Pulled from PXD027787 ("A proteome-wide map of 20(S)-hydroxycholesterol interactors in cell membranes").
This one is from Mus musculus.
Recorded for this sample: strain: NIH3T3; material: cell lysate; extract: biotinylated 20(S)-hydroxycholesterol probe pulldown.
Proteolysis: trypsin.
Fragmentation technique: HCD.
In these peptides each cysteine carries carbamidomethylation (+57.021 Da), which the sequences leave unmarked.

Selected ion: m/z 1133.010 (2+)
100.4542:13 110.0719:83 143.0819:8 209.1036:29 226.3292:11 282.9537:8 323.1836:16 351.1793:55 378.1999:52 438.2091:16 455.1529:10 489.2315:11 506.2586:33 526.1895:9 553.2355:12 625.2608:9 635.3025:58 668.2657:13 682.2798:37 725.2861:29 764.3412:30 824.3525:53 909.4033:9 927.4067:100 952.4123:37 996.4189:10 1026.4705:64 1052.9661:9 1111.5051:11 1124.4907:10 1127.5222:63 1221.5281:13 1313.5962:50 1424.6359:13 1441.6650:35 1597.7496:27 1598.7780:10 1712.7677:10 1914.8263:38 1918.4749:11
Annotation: {"y(4)": 378.1999, "y(5) +Q": 506.2586, "y(6) +E": 635.3025, "y(7) +E": 764.3412, "y(8) +Y": 927.4067, "y(9) +V": 1026.4705, "y(10) +T": 1127.5222, "y(11) +W": 1313.5962, "y(12) +Q": 1441.6650, "y(14) +GV": 1597.7496, "y(15) +D": 1712.7677, "y(17) +SD": 1914.8263, "b(1) +(+43.01)-V": 143.0819, "b(3) +AH": 351.1793, "b(4) +S": 438.2091, "b(5) +D": 553.2355, "b(6) +D": 668.2657, "b(7) +G": 725.2861, "b(8) +V": 824.3525, "b(9) +Q": 952.4123, "y(5)-NH3": 489.2315, "y(8)-H2O": 909.4033, "y(12)-NH3": 1424.6359, "y(19)-H2O 2+": 1052.9661, "b(11)-H2O": 1221.5281, "a(3)": 323.1836, "precursor-NH3 2+": 1124.4907, "int AH": 209.1036, "int HSDD": 455.1529, "Imm-H": 110.0719}
Proposed sequence: (+43.01)-VAHSDDGVQWTVYEEQGSSK 90%
Explained intensity: 88%; Cleavages seen: 15 of 19; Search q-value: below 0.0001; Observed mass: 2264.005 Da; Residues the ladder does not order: A2-H3, G17-K20